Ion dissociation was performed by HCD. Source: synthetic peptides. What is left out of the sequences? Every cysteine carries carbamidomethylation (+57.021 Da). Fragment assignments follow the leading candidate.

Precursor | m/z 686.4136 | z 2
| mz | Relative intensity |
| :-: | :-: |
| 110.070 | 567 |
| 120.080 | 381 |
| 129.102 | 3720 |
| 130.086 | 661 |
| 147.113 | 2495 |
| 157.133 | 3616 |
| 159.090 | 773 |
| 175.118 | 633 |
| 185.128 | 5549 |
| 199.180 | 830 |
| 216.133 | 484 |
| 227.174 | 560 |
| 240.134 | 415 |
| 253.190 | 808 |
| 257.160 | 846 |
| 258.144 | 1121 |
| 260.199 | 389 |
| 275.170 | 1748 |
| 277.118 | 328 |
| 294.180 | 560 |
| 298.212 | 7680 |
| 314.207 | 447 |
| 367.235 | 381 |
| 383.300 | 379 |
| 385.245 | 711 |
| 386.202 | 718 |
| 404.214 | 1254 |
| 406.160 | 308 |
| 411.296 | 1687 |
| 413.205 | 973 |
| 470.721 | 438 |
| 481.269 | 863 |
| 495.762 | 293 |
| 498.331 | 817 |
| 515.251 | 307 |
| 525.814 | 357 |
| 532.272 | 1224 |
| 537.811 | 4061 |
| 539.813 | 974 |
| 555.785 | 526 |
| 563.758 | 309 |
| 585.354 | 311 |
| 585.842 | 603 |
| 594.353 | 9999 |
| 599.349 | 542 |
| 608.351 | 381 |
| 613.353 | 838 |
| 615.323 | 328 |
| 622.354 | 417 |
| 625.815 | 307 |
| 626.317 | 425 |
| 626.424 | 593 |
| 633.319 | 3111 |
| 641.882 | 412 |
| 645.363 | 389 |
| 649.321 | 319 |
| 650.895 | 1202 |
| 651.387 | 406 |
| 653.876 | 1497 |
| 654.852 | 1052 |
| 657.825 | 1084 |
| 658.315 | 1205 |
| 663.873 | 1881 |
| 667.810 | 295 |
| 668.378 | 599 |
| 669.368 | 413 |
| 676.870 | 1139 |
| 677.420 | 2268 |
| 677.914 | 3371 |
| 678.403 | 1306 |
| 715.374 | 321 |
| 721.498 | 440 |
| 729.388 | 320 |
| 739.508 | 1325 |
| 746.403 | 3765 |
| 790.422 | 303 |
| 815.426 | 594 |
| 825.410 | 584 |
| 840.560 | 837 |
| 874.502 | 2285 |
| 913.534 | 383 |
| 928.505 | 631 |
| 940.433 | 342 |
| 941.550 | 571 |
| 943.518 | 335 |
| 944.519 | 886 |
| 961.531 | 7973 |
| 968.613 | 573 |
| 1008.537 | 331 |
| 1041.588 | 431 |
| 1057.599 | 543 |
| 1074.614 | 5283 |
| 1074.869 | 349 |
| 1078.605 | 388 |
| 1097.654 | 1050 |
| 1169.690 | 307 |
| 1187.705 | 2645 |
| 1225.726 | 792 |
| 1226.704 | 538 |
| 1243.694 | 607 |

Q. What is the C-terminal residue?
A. That is lysine (K).

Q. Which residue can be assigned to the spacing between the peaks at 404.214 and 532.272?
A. The match is glutamine (Q): gap 128.058, residue mass 128.059.

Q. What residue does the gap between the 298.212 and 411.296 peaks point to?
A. The two peaks differ by 113.084; this matches leucine or isoleucine (L/I), residue mass 113.084.

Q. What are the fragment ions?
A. 147.113 -> y1 | 275.170 -> y2 | 404.214 -> y3 | 532.272 -> y4 | 633.319 -> y5 | 746.403 -> y6 | 874.502 -> y7 | 961.531 -> y8 | 481.269 -> y8(2+) | 1074.614 -> y9 | 537.811 -> y9(2+) | 1187.705 -> y10 | 594.353 -> y10(2+) | 650.895 -> y11(2+) | 185.128 -> b2 | 298.212 -> b3 | 411.296 -> b4 | 498.331 -> b5 | 626.424 -> b6 | 739.508 -> b7 | 840.560 -> b8 | 968.613 -> b9 | 1097.654 -> b10 | 129.102 -> y1-18 | 130.086 -> y1-17 | 257.160 -> y2-18 | 258.144 -> y2-17 | 386.202 -> y3-18 | 515.251 -> y4-17 | 943.518 -> y8-18 | 1169.690 -> y10-18 | 585.842 -> y10-17(2+) | 721.498 -> b7-18 | 157.133 -> a2 | 383.300 -> a4 | 199.180 -> II-28 internal | 216.133 -> SK internal | 227.174 -> II internal | 314.207 -> ILS internal

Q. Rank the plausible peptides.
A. AIILSKLTQEQK
Probability correct: 99%

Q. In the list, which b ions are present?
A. b2, b3, b4, b5, b6, b7, b8, b9 and b10.

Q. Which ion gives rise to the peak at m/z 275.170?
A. The peak at m/z 275.170 is y2: the last 2 residues (QK), charge 1+.

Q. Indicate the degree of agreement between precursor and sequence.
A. The expected m/z is 686.4139, making the error -0.5 ppm.

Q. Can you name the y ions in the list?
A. y1, y2, y3, y4, y5, y6, y7, y8, y9, y10 and y11.